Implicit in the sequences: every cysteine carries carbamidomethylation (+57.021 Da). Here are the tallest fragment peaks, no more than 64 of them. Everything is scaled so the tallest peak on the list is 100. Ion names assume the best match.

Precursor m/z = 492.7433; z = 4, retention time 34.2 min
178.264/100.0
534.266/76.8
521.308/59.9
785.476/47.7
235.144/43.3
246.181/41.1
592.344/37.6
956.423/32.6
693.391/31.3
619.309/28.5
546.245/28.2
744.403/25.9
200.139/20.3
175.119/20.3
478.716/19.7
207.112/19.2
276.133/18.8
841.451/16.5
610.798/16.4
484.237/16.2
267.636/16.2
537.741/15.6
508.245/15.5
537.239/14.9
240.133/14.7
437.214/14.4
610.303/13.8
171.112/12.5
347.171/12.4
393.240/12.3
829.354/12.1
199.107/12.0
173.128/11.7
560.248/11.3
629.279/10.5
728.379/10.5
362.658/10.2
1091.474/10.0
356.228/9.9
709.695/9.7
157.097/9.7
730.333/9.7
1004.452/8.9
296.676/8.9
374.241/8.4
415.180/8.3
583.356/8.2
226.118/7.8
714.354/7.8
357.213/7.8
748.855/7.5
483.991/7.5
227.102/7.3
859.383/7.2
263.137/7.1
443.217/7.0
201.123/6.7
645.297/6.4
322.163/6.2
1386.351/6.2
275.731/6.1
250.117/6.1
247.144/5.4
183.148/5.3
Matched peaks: 246.181 (y2 +VK) | 374.241 (y3 +Q) | 521.308 (y4 +F) | 592.344 (y5 +A) | 296.676 (y5++) | 693.391 (y6 +T) | 263.137 (b2 +YV) | 322.163 (b5++ +HKD) | 1004.452 (b8 +ETM) | 1091.474 (b9 +S) | 546.245 (b9++) | 356.228 (y3-H2O) | 357.213 (y3-NH3) | 537.239 (b9-H2O++) | 629.279 (b11-H2O++) | 235.144 (a2) | 347.171 (int. AFQ) | 537.741 (b9-H2O++ isotope)
Ranking:
#1 YVHKDETMSPSTAFQVK (99%)
PTMs: none; Elemental formula: C87H134N22O28S; Error: -0.9 ppm; Intensity explained: 32%; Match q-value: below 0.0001; Observed mass: 1966.944 Da; Residues the ladder does not order: Y1-V2, H3-D5, E6-M8, P10-S11, V16-K17

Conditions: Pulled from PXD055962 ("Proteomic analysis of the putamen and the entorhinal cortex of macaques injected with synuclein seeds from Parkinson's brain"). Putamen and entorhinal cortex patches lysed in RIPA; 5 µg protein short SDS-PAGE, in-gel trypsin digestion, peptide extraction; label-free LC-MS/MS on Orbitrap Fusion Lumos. Recorded for this sample: organism: Papio (baboon). The proteins underwent trypsin digestion. The fragmentation method was HCD, and the measurements were made on Orbitrap Fusion Lumos.